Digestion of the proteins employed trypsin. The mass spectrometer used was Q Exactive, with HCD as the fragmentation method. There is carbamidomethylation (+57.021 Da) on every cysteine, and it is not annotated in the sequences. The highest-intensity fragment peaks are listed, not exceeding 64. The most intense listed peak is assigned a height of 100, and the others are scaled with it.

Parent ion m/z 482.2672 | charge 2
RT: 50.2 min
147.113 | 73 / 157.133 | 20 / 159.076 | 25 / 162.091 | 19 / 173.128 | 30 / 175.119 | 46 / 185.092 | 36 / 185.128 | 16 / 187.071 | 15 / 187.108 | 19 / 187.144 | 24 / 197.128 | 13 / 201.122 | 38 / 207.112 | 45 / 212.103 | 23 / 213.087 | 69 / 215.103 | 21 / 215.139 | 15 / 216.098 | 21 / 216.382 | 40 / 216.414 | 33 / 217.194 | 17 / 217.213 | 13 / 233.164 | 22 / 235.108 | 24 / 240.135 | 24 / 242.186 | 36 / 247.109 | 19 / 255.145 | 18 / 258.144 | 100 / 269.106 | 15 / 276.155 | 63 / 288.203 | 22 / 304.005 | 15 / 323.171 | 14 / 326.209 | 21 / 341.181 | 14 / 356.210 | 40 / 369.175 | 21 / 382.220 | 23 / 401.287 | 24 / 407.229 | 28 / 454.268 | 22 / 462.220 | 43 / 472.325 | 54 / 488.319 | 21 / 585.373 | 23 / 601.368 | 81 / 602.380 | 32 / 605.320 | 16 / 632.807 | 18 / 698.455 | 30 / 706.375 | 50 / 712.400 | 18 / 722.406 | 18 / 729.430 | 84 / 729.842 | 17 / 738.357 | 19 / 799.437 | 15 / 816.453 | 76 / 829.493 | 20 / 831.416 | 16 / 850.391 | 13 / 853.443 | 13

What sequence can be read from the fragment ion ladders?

Charge 2+ and m/z 482.2672 put the neutral mass of the precursor at 962.520 Da.

y-ion series, C-terminus onward, starting at 19.018 (water plus a proton):
y1 175.119: +156.101 = R
y2 288.203: +113.084 = L/I
y3 401.287: +113.084 = L/I
y4 472.325: +71.038 = A
y5 601.368: +129.043 = E
y6 729.430: +128.062 = Q
y7 816.453: +87.023 = S
Last y ion to MH+: 147.07 = F

Calculated mass 962.519 Da; matched peptide FSQEALLR. These steps cannot tell L from I.

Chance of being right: 99%
Marked peaks:
- y1, 175.119
- a2, 207.112
- b2, 235.108
- y2, 288.203
- y6-H2O(2+), 356.210
- y3, 401.287
- y4, 472.325
- y5, 601.368
- y6-NH3, 712.400
- y6, 729.430
- y7-NH3, 799.437
- y7, 816.453